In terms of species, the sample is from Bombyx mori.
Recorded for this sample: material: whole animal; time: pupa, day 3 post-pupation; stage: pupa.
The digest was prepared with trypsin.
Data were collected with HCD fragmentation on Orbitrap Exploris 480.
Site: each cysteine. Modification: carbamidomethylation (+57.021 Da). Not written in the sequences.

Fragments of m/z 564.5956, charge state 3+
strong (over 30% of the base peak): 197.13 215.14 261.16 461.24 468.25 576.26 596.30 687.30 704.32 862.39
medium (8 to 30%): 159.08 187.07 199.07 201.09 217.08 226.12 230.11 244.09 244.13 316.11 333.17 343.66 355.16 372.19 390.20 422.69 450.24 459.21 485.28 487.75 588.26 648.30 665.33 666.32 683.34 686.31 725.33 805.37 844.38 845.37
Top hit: EIKDQSEGTQDAENK
ID confidence: confident
Next best: none
Chemical formula: C67H110N20O31
Calculated mass: 1690.7646 Da
Mass error: +0.2 ppm
Matched intensity: 80%
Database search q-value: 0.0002
Protein: Heat shock protein 20.8 (Hsp20.8A, Q9GN07)
Location: 172-186
Organism: Bombyx mori
Precursor neutral mass: 1690.765 Da
Peak identities:
m/z 159.08: internal GT
m/z 187.07: internal EG
m/z 199.07: internal SE-H2O
m/z 201.09: internal AE
m/z 215.14: a2
m/z 217.08: internal SE
m/z 230.11: internal TQ
m/z 244.09: internal DQ
m/z 244.13: y2-NH3
m/z 261.16: y2
m/z 316.11: internal DAE
m/z 343.66: y6-H2O²⁺
m/z 372.19: y3-H2O
m/z 390.20: y3
m/z 422.69: y8-H2O²⁺
m/z 461.24: y4
m/z 468.25: b4-H2O
m/z 576.26: y5
m/z 596.30: b5-H2O
m/z 683.34: b6-H2O
m/z 686.31: y6-H2O
m/z 687.30: y6-NH3
m/z 704.32: y6
m/z 725.33: y13²⁺
m/z 805.37: y7
m/z 844.38: y8-H2O
m/z 845.37: y8-NH3
m/z 862.39: y8